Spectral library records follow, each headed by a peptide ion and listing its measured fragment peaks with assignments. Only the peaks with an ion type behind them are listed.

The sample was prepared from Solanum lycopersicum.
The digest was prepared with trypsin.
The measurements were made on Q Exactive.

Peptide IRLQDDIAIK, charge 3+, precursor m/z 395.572
* (147.113 | 100) "y_1"
* (130.086 | 72) "y_1-NH3"
* (741.390 | 62) "b_6"
* (253.166 | 60) "b_2-NH3"
* (129.102 | 51) "y_1-H2O"
* (331.234 | 50) "y_3"
* (260.197 | 42) "y_2"
* (270.193 | 42) "b_2"
* (724.365 | 38) "b_6-NH3"
* (157.133 | 31) "internal IA-CO"
* (383.279 | 11) "b_3"
* (626.364 | 11) "b_5"
* (185.129 | 10) "internal IA"
* (609.337 | 9) "b_5-NH3"
* (511.337 | 8) "b_4"
* (344.145 | 8) "internal DDI"
Match probability: 99%